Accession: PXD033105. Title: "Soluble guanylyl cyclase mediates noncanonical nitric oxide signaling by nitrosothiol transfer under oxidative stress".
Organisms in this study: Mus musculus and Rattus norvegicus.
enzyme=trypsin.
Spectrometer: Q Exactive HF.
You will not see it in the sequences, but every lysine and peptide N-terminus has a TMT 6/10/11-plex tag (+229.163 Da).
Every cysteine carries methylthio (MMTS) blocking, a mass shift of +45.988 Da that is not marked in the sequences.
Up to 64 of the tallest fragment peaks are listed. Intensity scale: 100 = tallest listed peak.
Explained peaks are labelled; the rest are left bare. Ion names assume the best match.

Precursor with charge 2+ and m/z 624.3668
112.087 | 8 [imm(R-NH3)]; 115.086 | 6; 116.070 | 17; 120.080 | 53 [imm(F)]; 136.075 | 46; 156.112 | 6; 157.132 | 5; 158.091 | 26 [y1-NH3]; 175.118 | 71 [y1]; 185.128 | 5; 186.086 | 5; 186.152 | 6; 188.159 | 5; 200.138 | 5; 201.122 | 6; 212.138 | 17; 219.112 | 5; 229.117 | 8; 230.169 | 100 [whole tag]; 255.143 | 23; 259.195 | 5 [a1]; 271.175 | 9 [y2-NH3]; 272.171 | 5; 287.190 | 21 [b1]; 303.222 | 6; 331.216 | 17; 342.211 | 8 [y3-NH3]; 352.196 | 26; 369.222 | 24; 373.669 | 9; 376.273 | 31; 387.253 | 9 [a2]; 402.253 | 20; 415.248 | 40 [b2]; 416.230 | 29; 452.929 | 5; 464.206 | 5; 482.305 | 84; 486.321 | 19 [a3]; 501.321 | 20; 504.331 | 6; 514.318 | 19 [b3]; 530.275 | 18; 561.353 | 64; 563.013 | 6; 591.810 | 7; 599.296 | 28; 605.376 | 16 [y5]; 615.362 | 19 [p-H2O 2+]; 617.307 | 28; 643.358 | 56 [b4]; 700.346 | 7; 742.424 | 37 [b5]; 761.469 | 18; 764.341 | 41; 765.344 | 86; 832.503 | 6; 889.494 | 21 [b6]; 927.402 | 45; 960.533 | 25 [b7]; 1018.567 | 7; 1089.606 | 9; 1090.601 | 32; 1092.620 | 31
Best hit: GQVEVFALR (very strong, 99%)
Formula: C54[13C]4H95N14[15N]O15
Calculated mass: 1246.7237 Da
Precursor mass error: -3.7 ppm
Matched intensity: 39%
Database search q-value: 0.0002
Stretches of unproven order: none